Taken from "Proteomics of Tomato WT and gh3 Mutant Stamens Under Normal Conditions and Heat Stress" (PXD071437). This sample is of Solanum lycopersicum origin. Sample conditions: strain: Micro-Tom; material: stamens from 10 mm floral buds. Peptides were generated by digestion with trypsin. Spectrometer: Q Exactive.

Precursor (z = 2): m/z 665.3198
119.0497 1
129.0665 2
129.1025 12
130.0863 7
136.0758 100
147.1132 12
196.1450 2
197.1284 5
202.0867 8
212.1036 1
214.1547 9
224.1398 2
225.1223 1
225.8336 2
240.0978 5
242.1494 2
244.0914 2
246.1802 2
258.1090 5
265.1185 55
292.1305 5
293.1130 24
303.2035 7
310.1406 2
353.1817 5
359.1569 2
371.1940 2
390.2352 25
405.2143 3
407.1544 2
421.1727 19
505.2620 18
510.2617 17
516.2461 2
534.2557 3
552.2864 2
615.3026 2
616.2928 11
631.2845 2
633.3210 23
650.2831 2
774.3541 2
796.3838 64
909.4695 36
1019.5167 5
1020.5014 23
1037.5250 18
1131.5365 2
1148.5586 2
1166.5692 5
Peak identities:
- Imm-Y, 136.0758
- y7, 796.3838
- a2, 265.1185
- y8, 909.4695
- y4, 390.2352
- b2, 293.1130
- y6, 633.3210
- y9-NH3, 1020.5014
- b3, 421.1727
- y5, 505.2620
- y9, 1037.5250
- y9-H2O^2, 510.2617
- y1-H2O, 129.1025
- y1, 147.1132
- y6-NH3, 616.2928
- QL-CO internal, 214.1547
- y3, 303.2035
- y1-NH3, 130.0863
- EQ internal, 258.1090
- EQL-H2O internal, 353.1817
- y10, 1166.5692
- YQ internal, 292.1305
- EQ-H2O internal, 240.0978
- y9-H2O, 1019.5167
- QLY internal, 405.2143
- b4, 534.2557
- y10-H2O, 1148.5586
- DSGV internal, 359.1569
- YQD internal, 407.1544
- b4-H2O, 516.2461
- QL internal, 242.1494
- QD internal, 244.0914
- y2, 246.1802
- EQL internal, 371.1940
Leading candidate: YEQLYQDSGVK (firm)
Chemical formula: C59H88N14O21
Calculated mass: 1328.6248 Da
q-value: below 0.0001
Residues whose order the peaks leave open: none